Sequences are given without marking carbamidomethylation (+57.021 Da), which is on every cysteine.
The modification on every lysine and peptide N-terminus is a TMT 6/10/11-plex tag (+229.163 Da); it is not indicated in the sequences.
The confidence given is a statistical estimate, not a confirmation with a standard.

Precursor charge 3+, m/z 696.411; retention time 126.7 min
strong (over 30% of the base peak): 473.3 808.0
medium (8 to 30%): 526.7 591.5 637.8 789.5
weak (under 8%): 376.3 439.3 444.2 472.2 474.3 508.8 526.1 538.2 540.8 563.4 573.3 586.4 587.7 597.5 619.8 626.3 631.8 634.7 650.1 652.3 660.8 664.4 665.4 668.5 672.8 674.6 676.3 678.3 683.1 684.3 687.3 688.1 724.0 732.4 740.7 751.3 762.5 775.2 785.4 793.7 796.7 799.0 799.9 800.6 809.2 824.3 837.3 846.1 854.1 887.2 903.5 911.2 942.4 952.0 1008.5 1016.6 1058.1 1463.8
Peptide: TLFPSQIEELNLPK
Confidence in the match: confident, 99%
Modifications: only the fixed ones; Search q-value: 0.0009; Protein: Serine protease inhibitor A3K (Serpina3k, P07759); Protein positions: 301-314; Organism: Mus musculus; Observed mass: 2086.211 Da
Fragment ions: {"376.3": "y1", "473.3": "y2", "474.3": "y2+i", "508.8": "b7(2+)", "563.4": "a3", "586.4": "y3", "591.5": "b3", "637.8": "b9(2+)", "808.0": "b12(2+)", "903.5": "b6", "1016.6": "b7"}

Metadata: The sample is from Mus musculus. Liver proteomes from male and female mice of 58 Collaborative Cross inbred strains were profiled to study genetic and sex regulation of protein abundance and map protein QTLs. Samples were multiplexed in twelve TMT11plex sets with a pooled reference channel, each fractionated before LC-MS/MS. Recorded for this sample: material: liver; strain: Collaborative Cross inbred strains (mixed); mixed: 10 Collaborative Cross mice of both sexes plus pooled reference channel. Peptides were generated by digestion with trypsin. Instrument = Orbitrap Fusion Lumos; fragmentation = CID. Fragment tolerance: 0.5 m/z.